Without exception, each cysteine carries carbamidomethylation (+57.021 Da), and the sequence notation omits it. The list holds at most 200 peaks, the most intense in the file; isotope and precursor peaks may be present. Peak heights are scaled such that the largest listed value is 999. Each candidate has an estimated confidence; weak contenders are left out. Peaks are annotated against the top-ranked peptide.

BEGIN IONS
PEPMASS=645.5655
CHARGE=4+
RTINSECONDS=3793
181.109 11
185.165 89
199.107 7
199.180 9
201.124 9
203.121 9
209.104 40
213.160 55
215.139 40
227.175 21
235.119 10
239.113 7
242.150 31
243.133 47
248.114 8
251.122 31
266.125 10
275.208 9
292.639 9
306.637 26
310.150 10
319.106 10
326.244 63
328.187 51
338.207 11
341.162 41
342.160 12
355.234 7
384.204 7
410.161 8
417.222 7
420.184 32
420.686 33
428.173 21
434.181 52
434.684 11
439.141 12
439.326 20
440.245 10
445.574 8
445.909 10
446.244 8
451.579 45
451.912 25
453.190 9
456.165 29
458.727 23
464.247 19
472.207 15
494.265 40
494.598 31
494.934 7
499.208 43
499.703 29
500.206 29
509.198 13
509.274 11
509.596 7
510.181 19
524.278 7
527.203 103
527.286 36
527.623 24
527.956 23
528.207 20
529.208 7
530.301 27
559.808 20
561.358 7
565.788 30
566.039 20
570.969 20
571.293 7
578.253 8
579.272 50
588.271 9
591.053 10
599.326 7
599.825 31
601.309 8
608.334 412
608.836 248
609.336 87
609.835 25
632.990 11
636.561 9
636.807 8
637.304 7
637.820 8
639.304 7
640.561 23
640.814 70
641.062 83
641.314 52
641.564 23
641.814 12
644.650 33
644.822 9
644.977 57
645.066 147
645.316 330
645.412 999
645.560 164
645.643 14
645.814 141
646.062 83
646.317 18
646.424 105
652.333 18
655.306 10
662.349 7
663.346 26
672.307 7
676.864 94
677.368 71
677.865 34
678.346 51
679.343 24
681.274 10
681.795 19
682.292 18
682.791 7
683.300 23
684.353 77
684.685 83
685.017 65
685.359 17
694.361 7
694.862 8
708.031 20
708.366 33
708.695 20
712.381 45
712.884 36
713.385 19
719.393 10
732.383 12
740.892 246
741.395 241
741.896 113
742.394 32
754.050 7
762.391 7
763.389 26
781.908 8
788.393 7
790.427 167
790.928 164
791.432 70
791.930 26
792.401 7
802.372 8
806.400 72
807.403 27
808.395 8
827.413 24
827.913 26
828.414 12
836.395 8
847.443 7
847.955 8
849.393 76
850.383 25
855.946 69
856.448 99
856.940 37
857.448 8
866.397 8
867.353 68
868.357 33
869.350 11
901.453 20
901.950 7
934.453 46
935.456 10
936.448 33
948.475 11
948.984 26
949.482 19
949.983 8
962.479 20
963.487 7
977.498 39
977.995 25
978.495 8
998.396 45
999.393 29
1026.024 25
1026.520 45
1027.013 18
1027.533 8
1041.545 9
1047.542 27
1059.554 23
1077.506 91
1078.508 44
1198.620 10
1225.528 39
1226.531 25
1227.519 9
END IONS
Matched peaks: 566.04 -> y21^4, 319.11 -> b3, 456.17 -> b4, 527.20 -> b5, 681.27 -> b7, 867.35 -> b8, 434.18 -> b8^2, 998.40 -> b9, 499.70 -> b9^2, 1225.53 -> b12, 681.80 -> b13^2, 428.17 -> a4, 499.21 -> a5, 641.06 -> prec-18^4, 434.68 -> b8^2+i, 500.21 -> b9^2+i, 641.31 -> prec-18^4+i, 641.56 -> prec-18^4+2i, 641.81 -> prec-18^4+3i, 682.29 -> b13^2+i, 682.79 -> b13^2+2i, 868.36 -> b8+i, 999.39 -> b9+i, 1226.53 -> b12+i
Peptide candidates:
1. CGTHAPGWMVGAHPTLAQGM(+15.99)VTRK (fairly confident, 90%)
Formula: C110H175N35O31S3
Calculated monoisotopic mass: 2578.2355 Da
Precursor mass error: -1.0 ppm
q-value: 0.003
Observed mass: 2578.233 Da

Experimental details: In terms of species, the sample is from Nematostella vectensis. The digestion used trypsin. Mass spectrometer Q Exactive, fragmentation HCD.